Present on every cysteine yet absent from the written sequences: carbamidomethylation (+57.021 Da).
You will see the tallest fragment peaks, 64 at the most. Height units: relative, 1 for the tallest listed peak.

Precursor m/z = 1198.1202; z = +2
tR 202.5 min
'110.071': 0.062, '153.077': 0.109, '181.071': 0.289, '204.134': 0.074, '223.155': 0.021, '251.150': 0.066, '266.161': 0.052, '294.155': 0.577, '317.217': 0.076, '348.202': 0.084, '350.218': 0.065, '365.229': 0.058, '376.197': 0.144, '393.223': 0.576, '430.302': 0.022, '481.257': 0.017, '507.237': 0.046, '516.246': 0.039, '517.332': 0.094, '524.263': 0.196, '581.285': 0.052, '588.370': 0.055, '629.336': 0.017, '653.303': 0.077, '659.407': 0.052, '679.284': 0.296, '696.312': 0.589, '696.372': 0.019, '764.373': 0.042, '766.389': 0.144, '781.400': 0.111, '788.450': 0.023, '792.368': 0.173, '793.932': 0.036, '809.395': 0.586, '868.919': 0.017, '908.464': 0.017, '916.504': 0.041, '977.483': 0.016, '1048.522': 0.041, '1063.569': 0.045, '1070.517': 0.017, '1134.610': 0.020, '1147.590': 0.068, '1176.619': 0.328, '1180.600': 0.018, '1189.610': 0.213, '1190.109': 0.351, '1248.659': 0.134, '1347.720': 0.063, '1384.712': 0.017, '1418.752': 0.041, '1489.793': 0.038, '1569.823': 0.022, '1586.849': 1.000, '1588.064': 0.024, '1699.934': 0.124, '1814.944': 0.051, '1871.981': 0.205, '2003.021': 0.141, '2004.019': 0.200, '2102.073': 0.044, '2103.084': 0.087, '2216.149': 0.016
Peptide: [Carbamyl]-HLVMGDIPAAVNAFQEAASLLGK
Probability correct: 99%
Formula: C106H171N29O32S
Share of listed intensity explained: 80%
Backbone bonds with an ion: 21 of 22
Source protein: Nuclear autoantigenic sperm protein (NASP, P49321)
Location: 53-75
Neutral mass: 2394.226 Da
Labelled peaks:
1586.849 → y16+
696.312 → b6+
809.395 → b7+
294.155 → b2+
393.223 → b3+
1190.109 → parent-NH3++ isotope
181.071 → b1+
1189.610 → parent-NH3++
1871.981 → y19+
2004.019 → y20+ isotope
524.263 → b4+
2003.021 → y20+
1248.659 → y12+
1699.934 → y17+
781.400 → a7+
153.077 → a1+
517.332 → y5+
2103.084 → y21+ isotope
317.217 → y3+
204.134 → y2+
1147.590 → b11+
1347.720 → y13+
110.071 → imm. H
365.229 → a3+
588.370 → y6+
659.407 → y7+
581.285 → b5+
266.161 → a2+
1814.944 → y18+
1063.569 → y10+
2102.073 → y21+
916.504 → y9+
1418.752 → y14+
1048.522 → b10+
1489.793 → y15+
793.932 → y16++
788.450 → y8+
430.302 → y4+
1569.823 → y16-NH3+
1134.610 → y11+
868.919 → b16++
977.483 → b9+

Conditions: Sample: Homo sapiens. Sample conditions: material: cells; strain: 143B.TK- and its rho0 derivative (mixed); method: SILAC labelling, Q Exactive; silac mix: rho0 cells versus parental 143B.TK- cells; fraction: pH 11. Protease for the digest: trypsin. MS2 fragmentation method: HCD.